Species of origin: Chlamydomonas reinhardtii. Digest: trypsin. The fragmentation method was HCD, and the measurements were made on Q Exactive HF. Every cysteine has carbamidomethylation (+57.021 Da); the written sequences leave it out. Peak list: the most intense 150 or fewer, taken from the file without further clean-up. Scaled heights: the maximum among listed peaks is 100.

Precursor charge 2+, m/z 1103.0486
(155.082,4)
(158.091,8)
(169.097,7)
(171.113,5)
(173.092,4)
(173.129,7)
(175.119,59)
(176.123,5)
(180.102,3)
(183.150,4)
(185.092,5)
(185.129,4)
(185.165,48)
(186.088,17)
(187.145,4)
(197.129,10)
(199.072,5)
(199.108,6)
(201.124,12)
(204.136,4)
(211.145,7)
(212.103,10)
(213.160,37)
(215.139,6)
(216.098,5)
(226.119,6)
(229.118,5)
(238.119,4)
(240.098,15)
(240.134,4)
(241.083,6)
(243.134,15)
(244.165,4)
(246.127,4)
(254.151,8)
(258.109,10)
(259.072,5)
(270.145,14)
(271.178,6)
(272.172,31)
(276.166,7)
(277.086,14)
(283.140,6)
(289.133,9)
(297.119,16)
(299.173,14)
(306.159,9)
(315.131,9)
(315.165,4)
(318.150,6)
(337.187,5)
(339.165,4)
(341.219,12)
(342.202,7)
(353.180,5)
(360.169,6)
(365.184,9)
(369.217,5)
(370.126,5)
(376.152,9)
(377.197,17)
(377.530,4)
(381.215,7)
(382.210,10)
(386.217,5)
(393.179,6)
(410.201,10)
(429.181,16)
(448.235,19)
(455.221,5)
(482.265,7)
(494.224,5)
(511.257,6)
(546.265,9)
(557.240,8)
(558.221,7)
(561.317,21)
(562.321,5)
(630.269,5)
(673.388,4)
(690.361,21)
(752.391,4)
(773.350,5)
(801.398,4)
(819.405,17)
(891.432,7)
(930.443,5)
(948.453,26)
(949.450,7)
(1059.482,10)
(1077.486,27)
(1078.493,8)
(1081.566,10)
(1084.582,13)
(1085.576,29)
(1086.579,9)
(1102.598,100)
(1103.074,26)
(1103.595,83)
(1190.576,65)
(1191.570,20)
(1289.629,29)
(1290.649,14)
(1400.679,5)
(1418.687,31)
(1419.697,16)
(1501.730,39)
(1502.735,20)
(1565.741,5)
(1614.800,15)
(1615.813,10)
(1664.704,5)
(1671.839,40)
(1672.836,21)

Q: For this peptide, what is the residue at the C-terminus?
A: Arginine, written R.

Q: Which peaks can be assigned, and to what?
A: 158.091 y1-NH3; 171.113 int GL; 175.119 y1; 176.123 y1 M+1; 185.129 int LA; 185.165 a2; 186.088 int QG; 201.124 int EV-CO; 213.160 b2; 215.139 int LE-CO; 229.118 int EV; 240.098 int EQ-H2O; 243.134 int LE; 258.109 int EQ; 259.072 int M[Oxidation]E-H2O; 277.086 int M[Oxidation]E; 289.133 y2-NH3; 297.119 int EQG-H2O; 299.173 int QGL; 306.159 y2; 315.131 int EQG; 318.150 int GLM[Oxidation]; 342.202 b3; 360.169 y3-NH3; 376.152 int M[Oxidation]EV; 377.197 y3; 448.235 y4; 561.317 y5; 562.321 y5 M+1; 690.361 y6; 801.398 y7-H2O; 819.405 y7; 930.443 y8-H2O; 948.453 y8; 949.450 y8 M+1; 1059.482 y9-H2O; 1077.486 y9; 1078.493 y9 M+1; 1190.576 y10; 1191.570 y10 M+1; 1289.629 y11; 1400.679 y12-H2O; 1418.687 y12; 1419.697 y12 M+1; 1501.730 y13-CH4SO; 1502.735 y13-CH4SO M+1; 1614.800 y14-CH4SO; 1615.813 y14-CH4SO M+1

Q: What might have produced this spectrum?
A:
* VLEQGLM[Oxidation]EVLEEEELAAMR | 0.99

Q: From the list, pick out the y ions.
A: y1, y2, y3, y4, y5, y6, y7, y8, y9, y10, y11 and y12.

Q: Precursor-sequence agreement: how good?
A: Compared with the calculated m/z (1103.0425), the error amounts to +5.5 ppm.

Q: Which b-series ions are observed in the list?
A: b2 and b3.

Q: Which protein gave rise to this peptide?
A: Flagellar radial spoke protein 3 (RSP3, P12759), residues 169 to 187.